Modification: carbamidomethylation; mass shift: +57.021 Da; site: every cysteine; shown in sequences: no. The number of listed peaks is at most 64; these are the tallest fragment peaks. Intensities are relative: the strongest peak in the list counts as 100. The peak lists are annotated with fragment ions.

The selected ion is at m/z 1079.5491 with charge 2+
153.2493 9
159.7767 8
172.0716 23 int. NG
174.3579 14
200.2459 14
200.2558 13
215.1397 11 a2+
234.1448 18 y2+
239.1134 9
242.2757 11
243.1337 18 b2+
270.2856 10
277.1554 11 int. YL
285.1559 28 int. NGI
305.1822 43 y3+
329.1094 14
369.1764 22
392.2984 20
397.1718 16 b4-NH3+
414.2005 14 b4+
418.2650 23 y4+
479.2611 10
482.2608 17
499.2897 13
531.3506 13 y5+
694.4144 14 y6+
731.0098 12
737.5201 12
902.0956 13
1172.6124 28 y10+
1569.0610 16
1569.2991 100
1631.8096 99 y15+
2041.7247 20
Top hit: IENGIGSDSLTTFEYLIASK
Match confidence: 90%
Modifications: none
Error: -0.2 ppm
Intensity explained: 50%
Bonds covered: 9 of 19
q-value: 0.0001
Neutral mass: 2157.084 Da

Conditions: Species of origin: Schistosoma mansoni. Adult worms perfused from mice at 45 days, fixed in RNAlater, microdissected; sonicated, RapiGest denaturation, reduction/alkylation, trypsin digestion; nano-LC-MS/MS DDA on Q Exactive HF, Orbitrap Fusion (CID/HCD) or Q Exactive (geLC). The sample: material: esophageal fragment; time: adult, 45 days after mouse infection. Proteins were proteolysed with trypsin.